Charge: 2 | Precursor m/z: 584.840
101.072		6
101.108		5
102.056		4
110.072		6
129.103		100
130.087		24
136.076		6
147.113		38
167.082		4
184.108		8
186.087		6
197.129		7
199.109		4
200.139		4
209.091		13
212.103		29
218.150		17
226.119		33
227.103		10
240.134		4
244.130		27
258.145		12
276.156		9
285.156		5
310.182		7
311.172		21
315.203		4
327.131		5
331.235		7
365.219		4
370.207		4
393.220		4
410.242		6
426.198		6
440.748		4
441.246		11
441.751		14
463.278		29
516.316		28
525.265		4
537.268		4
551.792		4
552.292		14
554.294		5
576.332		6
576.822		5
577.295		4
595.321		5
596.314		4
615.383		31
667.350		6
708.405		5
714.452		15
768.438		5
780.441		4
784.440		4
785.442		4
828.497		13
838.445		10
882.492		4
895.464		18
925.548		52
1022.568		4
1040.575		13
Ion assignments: 101.07 Imm-Q; 101.11 a1; 129.10 y1-H2O; 130.09 y1-NH3; 147.11 y1; 184.11 int PN-CO; 186.09 int GQ; 200.14 y2-H2O; 212.10 int PN; 218.15 y2; 226.12 b2-H2O; 227.10 b2-NH3; 244.13 b2; 285.16 int VGQ; 311.17 int PNV; 327.13 int DPN; 331.24 y3; 370.21 int NVVG; 410.24 int PNVV; 426.20 int DPNV; 463.28 y9^2+; 516.32 y5; 537.27 b5-NH3; 554.29 b5; 595.32 int PNVVGQ; 615.38 y6; 714.45 y7; 828.50 y8; 838.45 b8; 925.55 y9; 1022.57 b10; 1040.58 y10
First choice: KDPNVVGQLAK 99%
Molecular formula: C51H89N15O16
Calculated mass: 1167.6612 Da
Share of listed intensity explained: 73%
Bond coverage: 9 of 10
Protein's organism: Homo sapiens
Observed mass: 1167.665 Da
Order taken from the database: G7-Q8

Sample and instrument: The sample was prepared from Homo sapiens. Sample details: method: Q Exactive, LC-MS/MS. Fragmentation technique: HCD.